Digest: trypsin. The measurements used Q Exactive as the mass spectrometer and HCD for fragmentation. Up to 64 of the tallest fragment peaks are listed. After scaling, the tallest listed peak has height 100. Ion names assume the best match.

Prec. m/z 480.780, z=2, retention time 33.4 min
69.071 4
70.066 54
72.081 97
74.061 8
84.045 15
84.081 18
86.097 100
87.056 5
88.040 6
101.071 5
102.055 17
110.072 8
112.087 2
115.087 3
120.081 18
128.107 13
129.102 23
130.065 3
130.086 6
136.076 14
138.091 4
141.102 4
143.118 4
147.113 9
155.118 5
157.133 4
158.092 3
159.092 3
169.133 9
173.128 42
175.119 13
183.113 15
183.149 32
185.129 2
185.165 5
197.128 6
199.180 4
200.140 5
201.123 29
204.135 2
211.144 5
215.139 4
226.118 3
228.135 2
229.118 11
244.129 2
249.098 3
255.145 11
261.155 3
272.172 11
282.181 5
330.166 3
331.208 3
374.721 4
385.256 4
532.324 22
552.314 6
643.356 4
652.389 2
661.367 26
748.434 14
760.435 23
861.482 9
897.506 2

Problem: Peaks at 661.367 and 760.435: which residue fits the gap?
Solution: The step is 99.068; valine (V) has residue mass 99.068 and matches it.

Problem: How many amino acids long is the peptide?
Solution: 8 residues long.

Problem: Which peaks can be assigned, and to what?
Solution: immonium P (70.066) | immonium V (72.081) | immonium T (74.061) | immonium E-H2O (84.045) | immonium L/I (86.097) | immonium E (102.055) | immonium R-NH3 (112.087) | immonium F (120.081) | y1-NH3 (158.092) | a2 (173.128) | y1 (175.119) | b2-H2O (183.113) | int. IP-CO (183.149) | b2 (201.123) | int. IP (211.144) | int. VE (229.118) | y2-NH3 (255.145) | y2 (272.172) | b3-H2O (282.181) | int. TVE (330.166) | y3 (385.256) | y4 (532.324) | y5-H2O (643.356) | y5 (661.367) | y6 (760.435) | y7 (861.482)

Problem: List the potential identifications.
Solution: {"VTVEFIPR": "99%"}

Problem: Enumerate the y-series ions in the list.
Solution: y1, y2, y3, y4, y5, y6 and y7.

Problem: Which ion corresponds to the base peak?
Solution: The peak at m/z 86.097 is assigned to immonium L/I, which represents the immonium ion of leucine or isoleucine.

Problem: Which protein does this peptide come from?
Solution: DUF4340 domain-containing protein (Cthe_2709, A3DIX9, Acetivibrio thermocellus), residues 436 to 443.